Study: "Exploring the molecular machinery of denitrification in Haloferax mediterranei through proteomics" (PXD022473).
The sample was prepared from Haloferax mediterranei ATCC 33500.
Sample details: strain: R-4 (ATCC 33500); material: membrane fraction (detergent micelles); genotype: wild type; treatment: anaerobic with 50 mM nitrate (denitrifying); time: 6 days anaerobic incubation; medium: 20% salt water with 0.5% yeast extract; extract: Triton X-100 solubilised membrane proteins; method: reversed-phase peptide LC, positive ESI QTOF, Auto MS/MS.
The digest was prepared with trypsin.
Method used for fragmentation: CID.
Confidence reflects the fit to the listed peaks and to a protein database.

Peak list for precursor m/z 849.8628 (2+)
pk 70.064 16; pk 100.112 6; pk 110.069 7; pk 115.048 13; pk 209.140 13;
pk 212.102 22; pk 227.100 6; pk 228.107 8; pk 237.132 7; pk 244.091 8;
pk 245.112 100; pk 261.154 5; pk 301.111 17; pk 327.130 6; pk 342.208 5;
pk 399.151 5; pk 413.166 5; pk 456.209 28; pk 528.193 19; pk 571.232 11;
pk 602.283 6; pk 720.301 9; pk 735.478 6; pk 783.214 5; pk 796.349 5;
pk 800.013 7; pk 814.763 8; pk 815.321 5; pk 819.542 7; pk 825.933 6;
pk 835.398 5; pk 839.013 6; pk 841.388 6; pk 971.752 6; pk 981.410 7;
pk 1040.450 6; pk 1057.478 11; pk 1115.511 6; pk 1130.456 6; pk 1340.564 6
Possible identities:
1. (carb)-AEGPEDPEIFDPNPE, probability 90%
Modified residues: carbamylation on the N-terminus
Molecular formula: C73H103N17O30
Calculated mass: 1697.7057 Da
Precursor mass error: +3.2 ppm
Explained intensity: 61%
From protein: Copper-containing nitrite reductase (aniA, I3R6L2)
Residues: 345-359
Protein's organism: Haloferax mediterranei
Neutral mass: 1697.711 Da
Stretches of unproven order: P4-D6, P7-I9, P14-E15
Annotation: 70.064 (Imm-P), 115.048 (b1), 212.102 (PN internal), 227.100 (y2-18), 244.091 (b2), 245.112 (y2), 301.111 (b3), 327.130 (DPN internal), 399.151 (GPED internal), 413.166 (EGPE internal), 456.209 (y4), 571.232 (y5), 981.410 (b9), 1040.450 (y9-17), 1057.478 (y9), 1340.564 (b12)